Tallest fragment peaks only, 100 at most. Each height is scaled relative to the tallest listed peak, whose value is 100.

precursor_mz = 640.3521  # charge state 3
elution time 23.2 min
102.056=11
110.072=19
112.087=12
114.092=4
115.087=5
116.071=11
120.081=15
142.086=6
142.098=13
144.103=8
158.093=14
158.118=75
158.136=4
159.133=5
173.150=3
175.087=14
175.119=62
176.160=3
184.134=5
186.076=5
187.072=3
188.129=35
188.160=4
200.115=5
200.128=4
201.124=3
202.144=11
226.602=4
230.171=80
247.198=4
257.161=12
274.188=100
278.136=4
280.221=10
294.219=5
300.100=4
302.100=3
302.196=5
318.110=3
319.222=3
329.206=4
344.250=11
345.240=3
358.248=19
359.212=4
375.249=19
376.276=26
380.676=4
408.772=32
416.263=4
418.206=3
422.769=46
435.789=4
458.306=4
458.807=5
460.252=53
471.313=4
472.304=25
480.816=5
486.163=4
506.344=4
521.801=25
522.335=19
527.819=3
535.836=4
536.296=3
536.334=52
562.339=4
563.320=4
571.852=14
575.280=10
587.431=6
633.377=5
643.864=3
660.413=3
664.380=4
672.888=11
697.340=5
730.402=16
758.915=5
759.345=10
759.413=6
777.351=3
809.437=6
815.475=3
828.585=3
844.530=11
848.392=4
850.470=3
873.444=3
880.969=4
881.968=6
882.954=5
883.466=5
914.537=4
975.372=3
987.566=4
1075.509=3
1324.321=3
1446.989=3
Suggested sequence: (tmt)-K(tmt)QEVQAW(ox)DGEVR (0.90)
Mods: a TMT 6/10/11-plex tag on the N-terminus, a TMT 6/10/11-plex tag on K1 and oxidation on W7; Theoretical neutral mass: 1918.0314 Da; Precursor error: +1.6 ppm; Explained intensity: 52%; Bonds covered: 11 of 11; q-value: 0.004; From protein: Ubiquitin carboxyl-terminal hydrolase 5 (Usp5, P56399); Location: 163-174; Observed mass: 1918.034 Da
Peak identities:
102.056  imm E
112.087  imm R-NH3
158.093  y1-NH3
175.119  y1
187.072  int GE
230.171  cleaved tag
257.161  y2-NH3
274.188  y2
294.219  b1++
302.100  int DGE
318.110  int W(ox)D
358.248  b2++
422.769  b3++
460.252  y4
472.304  b4++
527.819  b5-NH3++
536.334  b5++
571.852  b6++
575.280  y5
587.431  b1
664.380  b7-NH3++
672.888  b7++
730.402  b8++
758.915  b9++
759.345  y6-H2O
759.413  b9++ iso1
777.351  y6
844.530  b3
848.392  y7

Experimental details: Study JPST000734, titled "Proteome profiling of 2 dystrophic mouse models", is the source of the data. The sample material stems from Mus musculus. Sample details: strain: C57BL/6 background; material: tibialis anterior muscle; health: mixed: healthy and Duchenne muscular dystrophy models; time: 80 weeks of age; multiplexed genotypes: wild type, mdx, mdx52 (3 mice each); fraction: IEF fraction 61. Protease for the digest: trypsin. Spectra from Q Exactive, fragmentation method HCD.